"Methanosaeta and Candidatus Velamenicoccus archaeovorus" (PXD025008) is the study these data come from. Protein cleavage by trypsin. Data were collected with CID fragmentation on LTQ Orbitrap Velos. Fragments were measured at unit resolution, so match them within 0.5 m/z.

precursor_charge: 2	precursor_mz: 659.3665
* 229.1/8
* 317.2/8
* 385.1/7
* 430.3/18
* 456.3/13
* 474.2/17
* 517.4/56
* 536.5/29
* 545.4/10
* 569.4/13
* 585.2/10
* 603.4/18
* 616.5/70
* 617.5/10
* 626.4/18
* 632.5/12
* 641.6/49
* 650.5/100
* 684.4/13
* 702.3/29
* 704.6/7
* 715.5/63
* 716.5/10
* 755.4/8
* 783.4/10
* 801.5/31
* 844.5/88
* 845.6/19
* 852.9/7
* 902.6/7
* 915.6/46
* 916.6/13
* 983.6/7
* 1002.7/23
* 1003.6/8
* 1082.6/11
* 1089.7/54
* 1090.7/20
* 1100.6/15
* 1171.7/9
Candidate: LDSSAEVVSLVAK
Confidence: 99%
PTMs: none
Precursor mass error: -0.2 ppm
Precursor neutral mass: 1316.718 Da
Order taken from the database: L1-D2
Fragment annotation: {"b2": 229.1, "y3": 317.2, "b4-H2O": 385.1, "y4": 430.3, "b5-H2O": 456.3, "b5": 474.2, "y5": 517.4, "y11-H2O^2+": 536.5, "y11^2+": 545.4, "b6-H2O": 585.2, "b6": 603.4, "y6": 616.5, "y6 13C": 617.5, "parent-H2O^2+": 650.5, "b7-H2O": 684.4, "b7": 702.3, "y7": 715.5, "y7 13C": 716.5, "b8-H2O": 783.4, "b8": 801.5, "y8": 844.5, "y8 13C": 845.6, "y9": 915.6, "y9 13C": 916.6, "b10-H2O": 983.6, "y10": 1002.7, "y10 13C": 1003.6, "b11-H2O": 1082.6, "y11": 1089.7, "y11 13C": 1090.7, "b11": 1100.6, "b12": 1171.7}